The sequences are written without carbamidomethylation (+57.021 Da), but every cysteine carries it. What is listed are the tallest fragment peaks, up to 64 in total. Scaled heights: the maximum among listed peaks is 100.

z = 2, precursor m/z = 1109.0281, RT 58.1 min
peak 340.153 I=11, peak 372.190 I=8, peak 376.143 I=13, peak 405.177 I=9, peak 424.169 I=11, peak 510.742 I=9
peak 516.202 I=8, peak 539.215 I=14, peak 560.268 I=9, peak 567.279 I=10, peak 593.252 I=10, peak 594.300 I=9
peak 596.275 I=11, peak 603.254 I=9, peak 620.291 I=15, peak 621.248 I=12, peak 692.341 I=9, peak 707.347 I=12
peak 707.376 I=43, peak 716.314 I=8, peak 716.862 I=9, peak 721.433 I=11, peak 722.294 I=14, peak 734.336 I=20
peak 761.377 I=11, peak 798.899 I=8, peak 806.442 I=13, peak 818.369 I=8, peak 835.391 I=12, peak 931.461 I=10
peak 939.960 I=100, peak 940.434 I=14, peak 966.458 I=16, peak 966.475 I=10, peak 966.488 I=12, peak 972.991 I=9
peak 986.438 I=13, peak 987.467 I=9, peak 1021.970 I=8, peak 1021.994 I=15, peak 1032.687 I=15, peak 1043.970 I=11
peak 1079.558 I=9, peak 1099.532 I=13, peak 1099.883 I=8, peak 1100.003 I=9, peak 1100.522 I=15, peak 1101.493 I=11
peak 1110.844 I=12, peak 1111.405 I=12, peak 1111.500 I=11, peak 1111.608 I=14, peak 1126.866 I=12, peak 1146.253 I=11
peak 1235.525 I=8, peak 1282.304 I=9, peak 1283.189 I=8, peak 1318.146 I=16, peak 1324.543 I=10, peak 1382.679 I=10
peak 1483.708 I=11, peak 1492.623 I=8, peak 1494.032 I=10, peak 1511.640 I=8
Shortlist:
- SSYPGQ(+0.98)ITGNMICVGFLEGGK picked at isotope +1 - fair
Neutral mass: 2216.042 Da (M+1 peak)
Labelled peaks: 939.960 is y18²⁺; 707.376 is y7; 734.336 is b7; 1099.532 is parent-H2O²⁺; 806.442 is y8; 835.391 is b8; 621.248 is b6; 966.475 is y9; 405.177 is internal-SYPG; 1100.003 is parent-NH3²⁺; 1079.558 is y10; 372.190 is y4-H2O

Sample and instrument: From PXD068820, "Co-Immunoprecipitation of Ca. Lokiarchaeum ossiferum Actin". Sample source (organism): Candidatus Lokiarchaeum ossiferum. The study asks which proteins interact with the archaeal actin homologue (Lokiactin) in the Asgard archaeon Candidatus Lokiarchaeum ossiferum, as part of work on actin-dependent protrusion dynamics and crawling motility. Formaldehyde-crosslinked enrichment cultures were lysed, and Lokiactin complexes were immunoprecipitated with an anti-Lokiactin antibody, with IgG beads as the negative control, in replicate pull-downs. Proteolytic enzyme: trypsin. Instrument = timsTOF HT.